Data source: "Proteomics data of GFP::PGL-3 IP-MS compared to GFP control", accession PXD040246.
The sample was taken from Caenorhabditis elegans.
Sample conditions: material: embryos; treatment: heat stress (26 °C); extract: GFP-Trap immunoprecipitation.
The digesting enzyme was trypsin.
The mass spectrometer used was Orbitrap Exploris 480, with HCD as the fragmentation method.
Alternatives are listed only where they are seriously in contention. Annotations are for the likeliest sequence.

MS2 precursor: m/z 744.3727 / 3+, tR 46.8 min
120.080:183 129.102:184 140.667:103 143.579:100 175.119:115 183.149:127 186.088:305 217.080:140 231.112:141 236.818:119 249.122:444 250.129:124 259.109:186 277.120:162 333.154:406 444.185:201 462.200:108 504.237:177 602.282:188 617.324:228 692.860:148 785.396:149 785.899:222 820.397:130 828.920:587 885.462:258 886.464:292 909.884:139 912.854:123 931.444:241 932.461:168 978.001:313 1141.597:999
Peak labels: 120.080 [Imm-F], 143.579 [y2-H2O 2+], 175.119 [y1], 186.088 [int(GQ)], 249.122 [a2], 259.109 [b2-H2O], 277.120 [b2], 333.154 [int(FGQ)], 444.185 [b4-H2O], 462.200 [b4], 504.237 [y4], 617.324 [y5], 785.396 [y13 2+], 785.899 [y13 2+ M+1], 828.920 [y14 2+], 885.462 [y15 2+], 978.001 [y17 2+], 1141.597 [y9]
Possible identities:
- EFGQISGENKPIWQIAEER 90%
PTMs: none | Molecular formula: C99H151N27O32 | Mass error: -2.5 ppm | Intensity explained: 68% | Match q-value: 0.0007 | Protein match: Kinesin light chain (klc-2, P46822) | Protein positions: 408-426 | Protein's organism: Caenorhabditis elegans